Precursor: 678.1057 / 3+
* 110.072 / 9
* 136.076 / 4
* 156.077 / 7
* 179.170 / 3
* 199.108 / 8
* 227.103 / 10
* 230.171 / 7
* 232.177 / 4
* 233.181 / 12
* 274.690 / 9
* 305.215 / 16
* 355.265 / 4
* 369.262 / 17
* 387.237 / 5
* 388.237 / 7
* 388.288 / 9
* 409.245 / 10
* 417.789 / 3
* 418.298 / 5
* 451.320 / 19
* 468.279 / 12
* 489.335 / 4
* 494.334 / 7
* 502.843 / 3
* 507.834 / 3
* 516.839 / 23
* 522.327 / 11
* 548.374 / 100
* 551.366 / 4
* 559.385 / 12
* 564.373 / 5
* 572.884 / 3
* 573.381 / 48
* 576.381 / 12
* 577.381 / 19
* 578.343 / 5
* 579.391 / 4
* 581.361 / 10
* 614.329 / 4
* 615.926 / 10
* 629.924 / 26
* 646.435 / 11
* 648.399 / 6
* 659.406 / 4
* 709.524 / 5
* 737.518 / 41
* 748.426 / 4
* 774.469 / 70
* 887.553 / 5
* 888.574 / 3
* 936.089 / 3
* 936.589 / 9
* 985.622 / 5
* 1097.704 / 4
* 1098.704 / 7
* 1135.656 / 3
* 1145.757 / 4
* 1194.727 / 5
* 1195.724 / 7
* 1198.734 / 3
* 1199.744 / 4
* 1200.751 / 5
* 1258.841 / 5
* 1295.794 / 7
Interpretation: [TMTpro]-K[TMTpro]PPTLIPEPK[TMTpro]
P(correct): 99%
Also possible: none
PTMs: a TMTpro tag on the N-terminus, a TMTpro tag on K1 and a TMTpro tag on K10
Calculated monoisotopic mass: 2031.2914 Da
Matched intensity: 65%
Source protein: Probable JmjC domain-containing histone demethylation protein 2C (JMJD1C, Q15652)
Taxon: Homo sapiens
Observed mass: 2031.295 Da
Cleavage: one end was not made by the enzyme
Order not fixed by the main ion series: P3-T4, P7-E8
Peak assignments: 451.320 -> y1 | 548.374 -> y2 | 274.690 -> y2(2+) | 774.469 -> y4 | 887.553 -> y5 | 1198.734 -> y8 | 1295.794 -> y9 | 648.399 -> y9(2+) | 737.518 -> b1 | 369.262 -> b1(2+) | 417.789 -> b2(2+) | 516.839 -> b4(2+) | 1145.757 -> b5 | 573.381 -> b5(2+) | 1258.841 -> b6 | 629.924 -> b6(2+) | 659.406 -> y3-H2O | 507.834 -> b4-H2O(2+) | 564.373 -> b5-H2O(2+) | 709.524 -> a1 | 199.108 -> internal PT | 227.103 -> internal PE | 409.245 -> internal PPTL | 522.327 -> internal PPTLI | 305.215 -> whole tag | 1199.744 -> y8 iso1 | 1200.751 -> y8 iso2

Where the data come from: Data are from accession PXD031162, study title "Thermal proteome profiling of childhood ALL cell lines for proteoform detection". The material is from Homo sapiens. Cells heated 3 min at 8 temperatures (41–63 °C), freeze-thaw lysis, soluble fraction digested with Lys-C/trypsin, TMTpro 16-plex labeled (two cell lines per set), HiRIEF fractionation (pI 3-10), nanoLC C18 on Q Exactive HF, DDA top5 HCD. Sample conditions: material: cells; health: childhood B cell precursor acute lymphoblastic leukemia; extract: soluble protein after heat treatment; fraction: 55. The proteins had been digested by trypsin. Fragmentation: HCD; instrument: Q Exactive HF.